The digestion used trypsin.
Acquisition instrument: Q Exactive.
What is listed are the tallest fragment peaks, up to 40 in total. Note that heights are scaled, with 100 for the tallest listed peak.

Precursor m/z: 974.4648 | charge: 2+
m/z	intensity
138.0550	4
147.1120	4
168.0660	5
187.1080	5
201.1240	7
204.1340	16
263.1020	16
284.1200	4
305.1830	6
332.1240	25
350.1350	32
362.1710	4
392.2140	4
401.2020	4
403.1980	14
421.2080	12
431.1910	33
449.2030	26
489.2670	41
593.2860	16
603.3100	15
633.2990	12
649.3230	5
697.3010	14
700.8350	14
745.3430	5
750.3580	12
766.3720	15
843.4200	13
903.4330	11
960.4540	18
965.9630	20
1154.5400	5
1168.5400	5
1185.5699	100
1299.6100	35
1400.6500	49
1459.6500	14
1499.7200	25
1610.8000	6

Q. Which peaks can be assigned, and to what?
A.
y1 147.1120
y2-NH3 187.1080
internal-VT 201.1240
y2 204.1340
b2 263.1020
y3 305.1830
b3-H2O 332.1240
b3 350.1350
y4 392.2140
internal-N[+0.9840]SVV 401.2020
a4 421.2080
b4-H2O 431.1910
b4 449.2030
y5 489.2670
y11++ 593.2860
y6 603.3100
b6 649.3230
internal-PQGHYN 697.3010
y13++ 700.8350
b7-H2O 745.3430
y14++ 750.3580
y7 766.3720
y16++ 843.4200
y8 903.4330
y9 960.4540
p-NH3++ 965.9630
y11-NH3 1168.5400
y11 1185.5699
y12 1299.6100
y13 1400.6500
b13 1459.6500
y14 1499.7200

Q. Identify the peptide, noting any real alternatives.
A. FN[+0.9840]SVVTNPQGHYNPSTGK (prob. 98%)